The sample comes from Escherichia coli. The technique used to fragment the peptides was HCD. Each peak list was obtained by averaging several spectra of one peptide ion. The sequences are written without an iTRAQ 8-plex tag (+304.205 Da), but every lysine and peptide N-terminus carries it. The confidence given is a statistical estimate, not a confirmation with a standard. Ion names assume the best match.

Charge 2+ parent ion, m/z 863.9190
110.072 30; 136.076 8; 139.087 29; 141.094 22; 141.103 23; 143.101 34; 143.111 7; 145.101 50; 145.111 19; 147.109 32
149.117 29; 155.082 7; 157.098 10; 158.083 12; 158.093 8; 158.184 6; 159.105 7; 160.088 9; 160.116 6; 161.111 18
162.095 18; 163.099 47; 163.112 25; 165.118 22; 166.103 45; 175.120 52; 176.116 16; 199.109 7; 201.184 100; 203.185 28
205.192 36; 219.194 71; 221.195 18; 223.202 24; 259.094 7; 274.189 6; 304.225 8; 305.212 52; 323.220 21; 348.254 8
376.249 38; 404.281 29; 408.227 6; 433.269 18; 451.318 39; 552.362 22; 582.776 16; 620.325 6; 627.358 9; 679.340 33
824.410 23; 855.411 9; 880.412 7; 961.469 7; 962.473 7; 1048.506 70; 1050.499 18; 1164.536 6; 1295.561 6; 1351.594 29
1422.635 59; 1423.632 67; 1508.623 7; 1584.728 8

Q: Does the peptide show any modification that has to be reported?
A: None.

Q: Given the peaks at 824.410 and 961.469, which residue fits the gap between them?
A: The interval measures 137.059 and matches histidine (H), residue mass 137.059.

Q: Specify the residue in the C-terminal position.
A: Residue: arginine (R).

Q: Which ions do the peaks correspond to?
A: 110.07 = imm H, 158.09 = y(1)-NH3, 175.12 = y(1), 274.19 = y(2), 305.21 = intact tag, 348.25 = a(1), 376.25 = b(1), 433.27 = b(2), 582.78 = b(9)++, 620.33 = y(6), 679.34 = b(4), 824.41 = y(8), 855.41 = prec-NH3++, 961.47 = y(9), 962.47 = y(9) isotope, 1048.51 = y(10), 1164.54 = b(9), 1295.56 = b(10), 1351.59 = y(13)

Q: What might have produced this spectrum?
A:
1) AGMDSHGFGMASVR (99%)